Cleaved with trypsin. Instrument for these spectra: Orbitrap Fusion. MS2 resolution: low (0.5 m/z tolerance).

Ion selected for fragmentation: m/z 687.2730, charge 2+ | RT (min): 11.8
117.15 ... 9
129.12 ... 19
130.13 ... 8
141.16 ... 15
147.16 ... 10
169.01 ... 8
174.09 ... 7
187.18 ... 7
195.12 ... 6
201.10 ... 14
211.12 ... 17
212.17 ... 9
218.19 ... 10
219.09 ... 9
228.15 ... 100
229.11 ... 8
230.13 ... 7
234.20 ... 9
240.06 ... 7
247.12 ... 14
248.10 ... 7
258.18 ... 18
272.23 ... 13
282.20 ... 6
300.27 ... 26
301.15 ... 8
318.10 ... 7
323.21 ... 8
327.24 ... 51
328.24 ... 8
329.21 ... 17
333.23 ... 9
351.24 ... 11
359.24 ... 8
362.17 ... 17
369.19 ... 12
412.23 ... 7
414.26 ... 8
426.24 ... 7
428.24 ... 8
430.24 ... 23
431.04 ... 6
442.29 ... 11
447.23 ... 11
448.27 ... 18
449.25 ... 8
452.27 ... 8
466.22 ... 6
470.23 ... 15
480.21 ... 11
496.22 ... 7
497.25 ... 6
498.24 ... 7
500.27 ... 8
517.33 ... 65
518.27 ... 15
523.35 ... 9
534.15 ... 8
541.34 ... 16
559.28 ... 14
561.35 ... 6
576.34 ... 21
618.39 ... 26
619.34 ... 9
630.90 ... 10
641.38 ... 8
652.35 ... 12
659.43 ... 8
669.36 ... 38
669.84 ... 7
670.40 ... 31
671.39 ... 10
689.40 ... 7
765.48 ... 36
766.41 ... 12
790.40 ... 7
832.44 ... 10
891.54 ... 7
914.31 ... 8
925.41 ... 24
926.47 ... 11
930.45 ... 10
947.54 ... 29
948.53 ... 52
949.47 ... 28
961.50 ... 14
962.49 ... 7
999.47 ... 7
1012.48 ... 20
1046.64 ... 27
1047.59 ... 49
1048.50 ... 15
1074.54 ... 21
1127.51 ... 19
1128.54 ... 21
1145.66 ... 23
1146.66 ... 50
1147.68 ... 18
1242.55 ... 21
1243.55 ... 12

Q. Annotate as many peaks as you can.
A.
y1-18	129.12
y1	147.16
y2	218.19
b2	247.12
y3	333.23
b3	362.17
y5-17	500.27
y5	517.33
y5 iso1	518.27
y6	618.39
y6 iso1	619.34
y7	765.48
y7 iso1	766.41
y8	925.41
y8 iso1	926.47
y9	1012.48
y10	1127.51
y11	1242.55
y11 iso1	1243.55

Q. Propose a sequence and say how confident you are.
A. MDDSC(cam)FTPSDAK
Certainty: secure

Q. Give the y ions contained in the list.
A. y1, y2, y3, y5, y6, y7, y8, y9, y10 and y11.

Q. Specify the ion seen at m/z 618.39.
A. m/z 618.39 represents y6, namely the last 6 residues (TPSDAK), charge 1+.

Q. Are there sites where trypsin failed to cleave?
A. Zero missed sites.

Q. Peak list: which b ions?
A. b2 and b3.